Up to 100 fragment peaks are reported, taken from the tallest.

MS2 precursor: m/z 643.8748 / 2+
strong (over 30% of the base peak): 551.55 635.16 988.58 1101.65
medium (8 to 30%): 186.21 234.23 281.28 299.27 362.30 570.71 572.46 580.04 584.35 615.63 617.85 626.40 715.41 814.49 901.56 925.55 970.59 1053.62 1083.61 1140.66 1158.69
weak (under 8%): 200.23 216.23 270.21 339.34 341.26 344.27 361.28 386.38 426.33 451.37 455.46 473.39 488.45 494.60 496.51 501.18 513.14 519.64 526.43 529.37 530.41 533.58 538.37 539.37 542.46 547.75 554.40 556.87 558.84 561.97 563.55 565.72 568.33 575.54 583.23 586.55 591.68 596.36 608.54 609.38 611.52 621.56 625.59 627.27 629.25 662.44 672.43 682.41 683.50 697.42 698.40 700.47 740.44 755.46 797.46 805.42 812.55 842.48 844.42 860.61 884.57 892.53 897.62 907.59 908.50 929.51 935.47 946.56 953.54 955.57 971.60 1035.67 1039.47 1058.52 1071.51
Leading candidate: GKLSSNQPIKSK
Confidence in the match: almost certain, 99%
Calculated mass: 1285.7354 Da
Precursor mass error: -0.3 ppm
Bonds covered: 11 of 11
Protein match: Musculoskeletal embryonic nuclear protein 1 (LOC110080623, A0ABM5FKC3)
Location: 342-353
Order taken from the database: none
What each peak is: 186.21 b2 | 234.23 y2 | 281.28 b3-H2O | 299.27 b3 | 344.27 y3-H2O | 362.30 y3 | 386.38 b4 | 473.39 b5 | 551.55 y10++ | 554.40 y5-H2O | 572.46 y5 | 615.63 y11++ | 635.16 precursor-H2O++ | 697.42 b7-H2O | 700.47 y6 | 715.41 b7 | 797.46 y7-NH3 | 812.55 b8 | 814.49 y7 | 884.57 y8-NH3 | 901.56 y8 | 907.59 b9-H2O | 908.50 b9-NH3 | 925.55 b9 | 970.59 y9-H2O | 988.58 y9 | 1035.67 b10-H2O | 1053.62 b10 | 1083.61 y10-H2O | 1101.65 y10 | 1140.66 b11

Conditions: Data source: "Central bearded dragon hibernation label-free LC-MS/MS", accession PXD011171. The sample was prepared from Pogona vitticeps. Protein digestion was performed with trypsin. Instrument for these spectra: Orbitrap Fusion Lumos. Low-resolution MS/MS; allow 0.5 m/z on fragment masses.